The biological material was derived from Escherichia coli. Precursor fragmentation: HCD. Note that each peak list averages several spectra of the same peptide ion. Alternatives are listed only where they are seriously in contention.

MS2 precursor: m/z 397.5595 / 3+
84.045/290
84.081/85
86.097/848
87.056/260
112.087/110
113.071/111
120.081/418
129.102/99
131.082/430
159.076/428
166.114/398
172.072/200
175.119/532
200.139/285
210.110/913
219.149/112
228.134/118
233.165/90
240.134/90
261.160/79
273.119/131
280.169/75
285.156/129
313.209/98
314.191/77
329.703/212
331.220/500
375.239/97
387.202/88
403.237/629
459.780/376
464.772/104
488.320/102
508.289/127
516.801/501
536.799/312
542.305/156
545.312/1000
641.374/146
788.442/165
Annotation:
ion	m/z
y1+	175.119
y2+	331.220
y2++	166.114
y4++	280.169
y5++	329.703
y6++	403.237
y7++	459.780
y8++	516.801
y9++	545.312
b2+	159.076
b3+	273.119
y2-H2O+	313.209
y2-NH3+	314.191
y4-NH3+	542.305
y5-NH3+	641.374
y6-NH3+	788.442
y8-NH3++	508.289
y9-NH3++	536.799
a2+	131.082
internal GN	172.072
internal NI-CO	200.139
internal NI	228.134
internal IF-CO	233.165
internal IF	261.160
internal GNI	285.156
immonium L/I	86.097
immonium N	87.056
immonium R-NH3	112.087
immonium F	120.081
First choice: TGNIFVLDRR
Posterior probability: 0.99
PTMs: none
Share of listed intensity explained: 81%
Cleavages seen: 8 of 9
Protein match: Quinoprotein glucose dehydrogenase (gcd, P15877)
Taxon: Escherichia coli
Residues the ladder does not order: L7-D8